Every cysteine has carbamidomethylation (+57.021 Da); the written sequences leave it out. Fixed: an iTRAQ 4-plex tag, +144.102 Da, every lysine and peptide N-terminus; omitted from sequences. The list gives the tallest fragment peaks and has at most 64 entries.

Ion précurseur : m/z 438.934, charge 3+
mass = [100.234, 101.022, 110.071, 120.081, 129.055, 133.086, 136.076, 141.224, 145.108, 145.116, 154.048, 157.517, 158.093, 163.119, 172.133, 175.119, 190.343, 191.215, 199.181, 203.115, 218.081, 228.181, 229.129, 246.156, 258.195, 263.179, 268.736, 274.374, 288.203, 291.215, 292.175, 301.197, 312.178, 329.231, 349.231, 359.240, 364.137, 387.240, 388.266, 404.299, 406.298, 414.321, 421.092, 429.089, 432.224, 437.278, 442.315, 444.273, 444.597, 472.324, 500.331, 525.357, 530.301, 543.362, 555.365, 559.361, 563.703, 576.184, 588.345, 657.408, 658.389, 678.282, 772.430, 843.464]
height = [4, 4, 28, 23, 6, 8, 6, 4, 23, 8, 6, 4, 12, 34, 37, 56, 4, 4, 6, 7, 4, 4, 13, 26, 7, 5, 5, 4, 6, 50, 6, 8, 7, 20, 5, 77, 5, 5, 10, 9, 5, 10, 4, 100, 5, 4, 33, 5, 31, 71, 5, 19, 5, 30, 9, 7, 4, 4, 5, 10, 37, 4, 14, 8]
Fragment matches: 175.119: y1 | 246.156: y2 | 359.240: y3 | 472.324: y4 | 657.408: y6 | 258.195: b1 | 329.231: b2 | 442.315: b3 | 543.362: b4 | 658.389: b5 | 772.430: b6 | 843.464: b7 | 158.093: y1-NH3 | 229.129: y2-NH3 | 525.357: b4-H2O | 414.321: a3 | 145.108: whole tag
Candidate: IALTDNALIAR
Estimated confidence: secure, 99%
Modifications: only the fixed ones; Calculated mass: 1313.7789 Da; Matched intensity: 47%; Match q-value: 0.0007; Observed mass: 1313.780 Da; Order not shown by the fragments: none

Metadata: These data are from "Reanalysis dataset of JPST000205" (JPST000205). The sample material stems from Homo sapiens. The protein sample was treated with trypsin for digestion. The spectra were recorded on LTQ Orbitrap Velos.